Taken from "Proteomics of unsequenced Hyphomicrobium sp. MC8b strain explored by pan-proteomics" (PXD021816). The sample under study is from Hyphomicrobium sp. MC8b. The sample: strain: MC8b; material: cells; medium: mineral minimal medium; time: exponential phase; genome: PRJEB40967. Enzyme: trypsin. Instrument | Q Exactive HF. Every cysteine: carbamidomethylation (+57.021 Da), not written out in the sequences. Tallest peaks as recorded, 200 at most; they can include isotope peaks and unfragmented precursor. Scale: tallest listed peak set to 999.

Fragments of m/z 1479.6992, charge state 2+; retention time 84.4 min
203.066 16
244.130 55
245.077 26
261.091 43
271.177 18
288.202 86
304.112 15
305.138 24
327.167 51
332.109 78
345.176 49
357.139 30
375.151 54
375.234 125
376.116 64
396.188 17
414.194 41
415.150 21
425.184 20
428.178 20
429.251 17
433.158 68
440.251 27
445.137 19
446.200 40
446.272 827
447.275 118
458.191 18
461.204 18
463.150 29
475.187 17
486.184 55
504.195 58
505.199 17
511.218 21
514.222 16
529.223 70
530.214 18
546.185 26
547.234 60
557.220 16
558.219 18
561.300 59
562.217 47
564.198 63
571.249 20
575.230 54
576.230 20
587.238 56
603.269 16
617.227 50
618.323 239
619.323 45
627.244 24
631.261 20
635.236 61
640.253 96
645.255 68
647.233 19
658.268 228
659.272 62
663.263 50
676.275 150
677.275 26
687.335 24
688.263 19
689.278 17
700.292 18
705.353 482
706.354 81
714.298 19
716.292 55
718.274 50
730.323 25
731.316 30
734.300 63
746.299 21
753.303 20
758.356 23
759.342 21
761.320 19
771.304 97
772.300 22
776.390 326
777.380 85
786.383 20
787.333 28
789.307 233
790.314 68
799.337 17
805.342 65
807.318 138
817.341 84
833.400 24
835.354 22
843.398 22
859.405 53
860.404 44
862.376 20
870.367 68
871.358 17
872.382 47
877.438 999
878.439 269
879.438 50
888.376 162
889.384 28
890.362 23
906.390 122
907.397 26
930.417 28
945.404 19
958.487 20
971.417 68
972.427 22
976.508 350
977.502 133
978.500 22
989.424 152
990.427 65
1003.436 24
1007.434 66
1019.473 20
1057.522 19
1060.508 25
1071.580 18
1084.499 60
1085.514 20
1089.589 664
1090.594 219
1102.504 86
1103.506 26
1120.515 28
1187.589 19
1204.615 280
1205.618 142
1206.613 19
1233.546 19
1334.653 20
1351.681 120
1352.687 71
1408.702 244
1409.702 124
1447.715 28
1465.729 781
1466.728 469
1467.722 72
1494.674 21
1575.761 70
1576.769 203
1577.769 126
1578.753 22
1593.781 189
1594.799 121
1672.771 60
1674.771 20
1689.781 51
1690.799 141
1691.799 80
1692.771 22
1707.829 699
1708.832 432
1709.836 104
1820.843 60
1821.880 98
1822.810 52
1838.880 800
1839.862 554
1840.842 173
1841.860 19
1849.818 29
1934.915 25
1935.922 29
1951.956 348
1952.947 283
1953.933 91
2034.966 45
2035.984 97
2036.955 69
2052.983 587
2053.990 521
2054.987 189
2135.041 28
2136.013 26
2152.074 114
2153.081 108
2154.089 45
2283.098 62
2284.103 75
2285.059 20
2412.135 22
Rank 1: TAATSDEMVTLMNQGGFDLVTASGDASLR
How sure: 0.99
PTMs: none
Calculated monoisotopic mass: 2957.3747 Da
Mass error: +3.1 ppm
Matched intensity: 78%
Cleavages seen: 24 of 28
Protein: Putative spermidine/putrescine transport system substrate-binding protein (SAMN04488557_2572, A0A1I7NL44)
Residues: 73-101
Neutral mass: 2957.384 Da
Identified fragments:
203.066  SD internal
244.130  b3
245.077  DE internal
261.091  EM internal
271.177  y2-NH3
288.202  y2
304.112  TSD internal
327.167  b4-H2O
332.109  SDE internal
345.176  b4
375.151  ATSD internal
375.234  y3
376.116  DEM internal
414.194  b5-H2O
429.251  y4-NH3
433.158  TSDE internal
446.272  y4
447.275  y4 iso1
461.204  EMVT internal
463.150  SDEM internal
475.187  DEMV internal
529.223  b6-H2O
547.234  b6
561.300  y5
618.323  y6
619.323  y6 iso1
658.268  b7-H2O
659.272  b7-H2O iso1
676.275  b7
677.275  b7 iso1
687.335  y7-H2O
705.353  y7
706.354  y7 iso1
776.390  y8
789.307  b8-H2O
790.314  b8-H2O iso1
807.318  b8
877.438  y9
878.439  y9 iso1
879.438  y9 iso2
888.376  b9-H2O
889.384  b9-H2O iso1
906.390  b9
907.397  b9 iso1
958.487  y10-H2O
976.508  y10
989.424  b10-H2O
990.427  b10-H2O iso1
1007.434  b10
1071.580  y11-H2O
1089.589  y11
1090.594  y11 iso1
1102.504  b11-H2O
1103.506  b11-H2O iso1
1120.515  b11
1187.589  y12-NH3
1204.615  y12
1205.618  y12 iso1
1206.613  y12 iso2
1233.546  b12-H2O
1334.653  y13-NH3
1351.681  y13
1352.687  y13 iso1
1408.702  y14
1409.702  y14 iso1
1447.715  y15-H2O
1465.729  y15
1466.728  y15 iso1
1467.722  y15 iso2
1575.761  y16-H2O
1576.769  y16-NH3
1577.769  y16-NH3 iso1
1593.781  y16
1690.799  y17-NH3
1691.799  y17-NH3 iso1
1707.829  y17
1708.832  y17 iso1
1709.836  y17 iso2
1820.843  y18-H2O
1838.880  y18
1934.915  y19-NH3
1935.922  y19-NH3 iso1
1951.956  y19
1952.947  y19 iso1
2034.966  y20-H2O
2035.984  y20-NH3
2052.983  y20
2053.990  y20 iso1
2054.987  y20 iso2
2135.041  y21-NH3
2152.074  y21
2153.081  y21 iso1
2154.089  y21 iso2
2283.098  y22
2284.103  y22 iso1
2412.135  y23